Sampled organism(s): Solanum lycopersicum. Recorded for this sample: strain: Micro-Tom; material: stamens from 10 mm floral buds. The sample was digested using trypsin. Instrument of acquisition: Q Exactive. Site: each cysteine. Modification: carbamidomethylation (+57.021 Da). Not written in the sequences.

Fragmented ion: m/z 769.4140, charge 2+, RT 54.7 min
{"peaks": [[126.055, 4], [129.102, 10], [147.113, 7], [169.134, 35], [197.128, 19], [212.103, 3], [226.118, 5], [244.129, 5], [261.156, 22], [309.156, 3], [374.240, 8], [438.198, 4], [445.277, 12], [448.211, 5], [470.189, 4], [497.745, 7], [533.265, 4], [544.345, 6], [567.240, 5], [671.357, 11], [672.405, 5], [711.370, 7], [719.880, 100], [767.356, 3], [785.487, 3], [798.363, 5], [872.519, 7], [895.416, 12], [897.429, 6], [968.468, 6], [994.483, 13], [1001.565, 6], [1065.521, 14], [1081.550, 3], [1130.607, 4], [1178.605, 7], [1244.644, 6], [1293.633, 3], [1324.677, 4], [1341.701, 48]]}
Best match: VPPNEESLQVAINK
Estimated confidence: 0.99
Competing matches: none close
Mods: none | Formula: C67H112N18O23 | Calculated mass: 1536.8148 Da | Precursor error: -0.9 ppm | Bonds covered: 13 of 13 | Species: Solanum lycopersicum | Observed mass: 1536.813 Da | Order not shown by the fragments: none
Annotated peaks: 147.113: y(1), 261.156: y(2), 374.240: y(3), 445.277: y(4), 544.345: y(5), 672.405: y(6), 785.487: y(7), 872.519: y(8), 1001.565: y(9), 1130.607: y(10), 1244.644: y(11), 1341.701: y(12), 671.357: y(12)^2, 719.880: y(13)^2, 197.128: b(2), 994.483: b(9), 129.102: y(1)-H2O, 244.129: y(2)-NH3, 1324.677: y(12)-NH3, 711.370: y(13)-NH3^2, 169.134: a(2), 212.103: internal-PN, 309.156: internal-PPN, 438.198: internal-PPNE, 470.189: internal-PNEE, 567.240: internal-PPNEE